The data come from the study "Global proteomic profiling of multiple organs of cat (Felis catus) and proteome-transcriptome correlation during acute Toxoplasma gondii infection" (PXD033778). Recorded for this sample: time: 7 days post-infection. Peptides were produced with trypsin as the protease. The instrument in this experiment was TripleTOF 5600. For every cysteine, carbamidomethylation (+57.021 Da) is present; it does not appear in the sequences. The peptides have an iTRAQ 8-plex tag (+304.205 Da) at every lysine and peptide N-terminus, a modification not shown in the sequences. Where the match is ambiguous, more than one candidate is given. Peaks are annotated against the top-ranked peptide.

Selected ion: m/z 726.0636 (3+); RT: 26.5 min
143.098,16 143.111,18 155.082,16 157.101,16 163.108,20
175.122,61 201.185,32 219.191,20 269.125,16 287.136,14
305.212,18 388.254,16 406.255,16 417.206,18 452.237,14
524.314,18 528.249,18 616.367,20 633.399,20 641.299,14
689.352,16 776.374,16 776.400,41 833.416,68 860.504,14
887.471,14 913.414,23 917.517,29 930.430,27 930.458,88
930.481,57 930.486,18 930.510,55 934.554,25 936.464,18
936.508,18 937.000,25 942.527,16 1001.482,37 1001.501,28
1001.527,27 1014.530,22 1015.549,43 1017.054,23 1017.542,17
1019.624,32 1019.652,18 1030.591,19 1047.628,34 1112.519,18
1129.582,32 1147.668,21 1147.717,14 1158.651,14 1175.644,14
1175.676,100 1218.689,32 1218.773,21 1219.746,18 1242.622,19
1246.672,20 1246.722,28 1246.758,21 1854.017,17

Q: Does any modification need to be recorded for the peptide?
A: No, there is none to report.

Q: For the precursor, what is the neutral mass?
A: 2175.169 Da, from (m/z − 1.00728) × 3.

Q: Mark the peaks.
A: 175.122 y(1) +R | 689.352 y(6) | 776.400 y(7) +S | 833.416 y(8) +G | 417.206 y(8)++ | 930.458 y(9) +P | 1001.501 y(10) +A | 1129.582 y(11) +Q | 1242.622 y(12) +I | 406.255 b(1) +T | 633.399 b(3) +AR | 934.554 b(6) +PFG | 1047.628 b(7) +I | 524.314 b(7)++ | 1175.676 b(8) +Q | 1246.722 b(9) +A | 887.471 b(15)++ | 937.000 b(16)++ +V | 1001.527 b(17)++ +E | 287.136 y(2)-NH3 | 1112.519 y(11)-NH3 | 616.367 b(3)-NH3 | 860.504 b(5)-NH3 | 917.517 b(6)-NH3 | 1030.591 b(7)-NH3 | 1158.651 b(8)-NH3 | 1019.624 a(7) | 155.082 internal-PG | 305.212 intact tag

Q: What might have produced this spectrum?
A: {"TARPFGIQAPGSTGQVER": "firm"}

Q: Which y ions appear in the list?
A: y1, y6, y7, y8, y9, y10, y11 and y12.

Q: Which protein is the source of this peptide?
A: Synaptopodin (SYNPO, A0ABI7YHV3), residues 487 to 504.

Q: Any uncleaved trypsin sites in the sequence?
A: There are none.

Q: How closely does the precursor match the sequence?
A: Computed m/z 726.0640, giving -0.6 ppm error.